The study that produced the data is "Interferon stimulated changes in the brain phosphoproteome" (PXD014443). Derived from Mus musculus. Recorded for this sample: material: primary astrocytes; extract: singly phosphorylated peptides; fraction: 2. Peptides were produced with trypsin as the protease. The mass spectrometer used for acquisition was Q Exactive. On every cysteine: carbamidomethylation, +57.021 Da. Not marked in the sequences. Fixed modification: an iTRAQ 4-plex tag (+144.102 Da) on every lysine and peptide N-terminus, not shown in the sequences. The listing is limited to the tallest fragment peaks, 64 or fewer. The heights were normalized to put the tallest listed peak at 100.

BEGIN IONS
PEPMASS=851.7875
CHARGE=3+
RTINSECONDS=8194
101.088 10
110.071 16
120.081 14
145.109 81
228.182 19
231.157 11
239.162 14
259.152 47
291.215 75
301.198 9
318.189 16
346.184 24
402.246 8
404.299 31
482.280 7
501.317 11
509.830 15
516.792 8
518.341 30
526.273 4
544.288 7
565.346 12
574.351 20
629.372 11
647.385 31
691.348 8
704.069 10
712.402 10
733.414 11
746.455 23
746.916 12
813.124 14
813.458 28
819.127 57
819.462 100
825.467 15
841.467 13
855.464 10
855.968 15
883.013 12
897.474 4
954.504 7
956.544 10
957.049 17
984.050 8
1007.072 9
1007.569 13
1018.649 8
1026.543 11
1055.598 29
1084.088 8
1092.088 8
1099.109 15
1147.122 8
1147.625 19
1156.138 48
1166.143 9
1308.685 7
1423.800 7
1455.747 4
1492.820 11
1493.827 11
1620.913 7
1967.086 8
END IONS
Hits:
#1 NSPTFKS(ph)FEEKVENLK (confidence 99%)
Formula: C101[13C]12H182N25[15N]4O35P; Error: +1.3 ppm; Intensity explained: 74%; Bond coverage: 13 of 15; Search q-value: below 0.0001; Protein: Tumor protein D52 (Tpd52, Q62393); Organism: Mus musculus; Precursor neutral mass: 2552.341 Da
Explained peaks:
precursor-H3PO4+++ 13C 819.46
intact tag 145.11
y1 291.22
precursor-H3PO4+++ 819.13
b1 259.15
y2 404.30
y4 647.39
y3 518.34
y14-H3PO4++ 1055.60
b2 346.18
y5 746.46
y7++ 574.35
y12-H3PO4++ 13C 957.05
a2 318.19
y6++ 509.83
b11-H3PO4++ 13C 855.97
y15-H3PO4++ 1099.11
F immonium 120.08
y13-H3PO4++ 13C 1007.57
y11-H3PO4++ 883.01
y10-H3PO4++ 746.92
y7-H2O++ 565.35
b14-H3PO4++ 1026.54
a1 231.16
y3-NH3 501.32
y4-H2O 629.37
y10-H3PO4 13C 1493.83
y10-H3PO4 1492.82
y9++ 712.40
b11-H3PO4++ 855.46
y12-H3PO4++ 956.54
y13-H3PO4++ 1007.07
b5 691.35
y6 1018.65
b7-H3PO4++ 516.79
int(EK) 402.25
b9-H3PO4 1308.69
y9 1423.80
b6++ 482.28
b4 544.29
b4-H2O 526.27